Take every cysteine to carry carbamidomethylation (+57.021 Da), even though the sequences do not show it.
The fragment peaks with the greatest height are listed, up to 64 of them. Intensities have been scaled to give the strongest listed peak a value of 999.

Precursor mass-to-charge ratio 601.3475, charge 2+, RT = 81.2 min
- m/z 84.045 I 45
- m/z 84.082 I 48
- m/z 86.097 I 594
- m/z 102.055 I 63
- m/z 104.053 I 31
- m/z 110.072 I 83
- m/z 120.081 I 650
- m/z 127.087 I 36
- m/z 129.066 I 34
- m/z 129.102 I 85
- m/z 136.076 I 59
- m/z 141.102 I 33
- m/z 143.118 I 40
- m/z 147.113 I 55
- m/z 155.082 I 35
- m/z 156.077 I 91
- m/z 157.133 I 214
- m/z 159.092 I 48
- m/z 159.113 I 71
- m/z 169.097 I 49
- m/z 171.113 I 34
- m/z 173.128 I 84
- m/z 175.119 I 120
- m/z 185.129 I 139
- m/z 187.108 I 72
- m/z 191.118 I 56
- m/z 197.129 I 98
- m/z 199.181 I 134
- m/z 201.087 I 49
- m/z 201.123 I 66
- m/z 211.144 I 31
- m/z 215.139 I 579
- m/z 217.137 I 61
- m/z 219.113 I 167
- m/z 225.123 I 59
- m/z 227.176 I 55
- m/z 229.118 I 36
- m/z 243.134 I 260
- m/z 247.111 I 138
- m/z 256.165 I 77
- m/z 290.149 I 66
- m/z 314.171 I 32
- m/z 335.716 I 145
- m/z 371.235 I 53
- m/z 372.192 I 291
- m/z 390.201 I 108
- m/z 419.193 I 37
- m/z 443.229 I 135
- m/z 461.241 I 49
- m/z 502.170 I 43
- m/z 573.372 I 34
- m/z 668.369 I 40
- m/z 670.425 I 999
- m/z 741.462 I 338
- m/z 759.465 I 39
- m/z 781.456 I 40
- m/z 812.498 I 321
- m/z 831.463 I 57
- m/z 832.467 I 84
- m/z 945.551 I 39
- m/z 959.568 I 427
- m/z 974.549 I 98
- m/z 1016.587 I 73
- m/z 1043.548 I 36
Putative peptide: EIFAAPATLIR, almost certain
Calculated mass: 1200.6867 Da
Mass error: -5.2 ppm
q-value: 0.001
Protein match: DNA gyrase subunit B (gyrB, A0ABX6EFU8)
Precursor neutral mass: 1200.680 Da
Residues the ladder does not order: E1-I2, A7-I10
Identified fragments:
175.119: y1
573.372: y5
670.425: y6
335.716: y6^2+
741.462: y7
371.235: y7^2+
812.498: y8
959.568: y9
243.134: b2
390.201: b3
461.241: b4
225.123: b2-H2O
372.192: b3-H2O
443.229: b4-H2O
102.055: a1
215.139: a2
141.102: internal-AP-CO
169.097: internal-AP
191.118: internal-FA-CO
199.181: internal-LI-CO
219.113: internal-FA
227.176: internal-LI
290.149: internal-FAA
84.045: E-H2O immonium
86.097: L/I immonium
120.081: F immonium

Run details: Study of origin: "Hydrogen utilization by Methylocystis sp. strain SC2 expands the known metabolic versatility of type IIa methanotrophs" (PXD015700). This one is from Methylocystis hydrogenophila. Sample conditions: strain: SC2; material: cells. Digestion enzyme: trypsin. Acquired on Q Exactive.